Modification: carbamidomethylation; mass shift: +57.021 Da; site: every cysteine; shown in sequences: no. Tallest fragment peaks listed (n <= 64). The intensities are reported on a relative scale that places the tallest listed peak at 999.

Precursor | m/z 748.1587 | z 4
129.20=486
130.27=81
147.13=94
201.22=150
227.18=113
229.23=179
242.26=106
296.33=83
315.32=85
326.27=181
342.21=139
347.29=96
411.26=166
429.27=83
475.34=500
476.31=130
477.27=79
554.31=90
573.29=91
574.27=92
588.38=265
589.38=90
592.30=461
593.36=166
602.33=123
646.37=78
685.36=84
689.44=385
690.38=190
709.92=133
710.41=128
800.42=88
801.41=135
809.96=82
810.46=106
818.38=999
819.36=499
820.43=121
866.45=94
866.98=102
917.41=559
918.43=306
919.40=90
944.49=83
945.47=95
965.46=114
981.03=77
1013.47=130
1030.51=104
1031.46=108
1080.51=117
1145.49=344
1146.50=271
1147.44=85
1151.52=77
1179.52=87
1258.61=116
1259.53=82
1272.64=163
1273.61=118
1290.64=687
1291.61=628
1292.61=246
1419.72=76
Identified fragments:
147.13,y1+ +K
347.29,y3+ +SI
475.34,y5+ +GA
588.38,y6+ +I
689.44,y7+ +T
965.46,y9+ +FE
1080.51,y10+ +D
1290.64,y12+ +PL
709.92,y13++ +K
810.46,y15++ +SL
866.98,y16++ +I
981.03,y18++ +DL
477.27,b4+
592.30,b5+ +D
917.41,b8+ +PEV
1030.51,b9+ +I
1145.49,b10+ +D
573.29,b10++
1258.61,b11+ +L
242.26,y2-H2O+
1272.64,y12-H2O+
574.27,b5-H2O+
129.20,b2++ or y1-H2O+
818.38,b7+ or y8+
1013.47,b9-NH3+ or b18++
476.31,y5+ isotope
589.38,y6+ isotope
593.36,b5+ isotope
690.38,y7+ isotope
918.43,b8+ isotope
1146.50,b10+ isotope
1259.53,b11+ isotope
1273.61,y12-H2O+ isotope
1291.61,y12+ isotope
Assignment: KQGYDPEVIDLISLKPLDFETIGASIK
ID confidence: very strong
Elemental formula: C137H221N31O43
Calculated monoisotopic mass: 2988.6060 Da
Share of listed intensity explained: 69%
Backbone bonds with an ion: 16 of 26
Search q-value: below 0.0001
Source protein: Transketolase, central region (Tery_5078, Q10UU3)
Location: 225-251
Organism: Trichodesmium erythraeum
Precursor neutral mass: 2988.606 Da
Residues the ladder does not order: K1-Y4, P6-V8, S13-L14, P16-L17, F19-E20, G23-A24, S25-I26

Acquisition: The sample under study is from Trichodesmium erythraeum IMS101. Experimental condition: strain: IMS101. The proteins were cleaved with trypsin. What were the spectra measured on? Orbitrap Fusion. Expect fragment mass errors of up to 0.5 m/z.